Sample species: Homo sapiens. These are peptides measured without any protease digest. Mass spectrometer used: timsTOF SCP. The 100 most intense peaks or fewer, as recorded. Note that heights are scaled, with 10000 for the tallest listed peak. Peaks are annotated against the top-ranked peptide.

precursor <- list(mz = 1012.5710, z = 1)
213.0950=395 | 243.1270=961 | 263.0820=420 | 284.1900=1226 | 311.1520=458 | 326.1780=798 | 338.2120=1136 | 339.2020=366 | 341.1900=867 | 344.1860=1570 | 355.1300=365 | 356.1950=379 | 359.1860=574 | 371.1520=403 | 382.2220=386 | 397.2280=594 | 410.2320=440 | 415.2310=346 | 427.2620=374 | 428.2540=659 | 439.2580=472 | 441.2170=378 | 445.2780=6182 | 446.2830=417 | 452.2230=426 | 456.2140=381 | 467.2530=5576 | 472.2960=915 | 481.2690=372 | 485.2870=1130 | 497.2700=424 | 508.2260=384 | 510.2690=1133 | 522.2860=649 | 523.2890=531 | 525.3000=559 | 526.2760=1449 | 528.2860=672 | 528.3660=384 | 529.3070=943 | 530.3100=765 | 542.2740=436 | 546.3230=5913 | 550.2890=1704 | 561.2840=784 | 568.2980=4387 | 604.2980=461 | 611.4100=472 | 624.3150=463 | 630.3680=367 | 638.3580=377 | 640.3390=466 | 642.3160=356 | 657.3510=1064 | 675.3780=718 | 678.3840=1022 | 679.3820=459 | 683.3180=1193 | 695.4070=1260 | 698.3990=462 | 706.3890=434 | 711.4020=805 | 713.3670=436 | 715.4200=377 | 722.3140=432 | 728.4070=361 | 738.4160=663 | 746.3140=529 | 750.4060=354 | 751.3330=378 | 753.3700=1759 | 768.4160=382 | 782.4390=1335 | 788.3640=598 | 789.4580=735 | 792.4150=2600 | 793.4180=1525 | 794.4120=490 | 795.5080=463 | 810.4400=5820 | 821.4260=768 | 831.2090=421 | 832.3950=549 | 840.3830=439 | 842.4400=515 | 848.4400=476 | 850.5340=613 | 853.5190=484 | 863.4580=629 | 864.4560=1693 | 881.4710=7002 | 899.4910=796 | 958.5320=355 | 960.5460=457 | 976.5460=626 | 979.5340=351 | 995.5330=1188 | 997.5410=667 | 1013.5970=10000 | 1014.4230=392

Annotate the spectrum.
338.2120: b3, 344.1860: int. LET, 415.2310: int. TKNA, 427.2620: y4-18, 428.2540: y4-17, 439.2580: a4, 445.2780: y4, 446.2830: y4 isotope, 467.2530: b4, 529.3070: y5-17, 546.3230: y5, 550.2890: b5-18, 568.2980: b5, 657.3510: y6-18, 675.3780: y6, 678.3840: b6-18, 679.3820: b6-18 isotope, 782.4390: a7, 792.4150: b7-18, 793.4180: b7-18 isotope, 794.4120: b7-18 2nd isotope, 810.4400: b7, 863.4580: b8-18, 864.4560: b8-17, 881.4710: b8, 995.5330: precursor-17

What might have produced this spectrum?
(pyro)-QLLETKNAL
Conf.: 0.99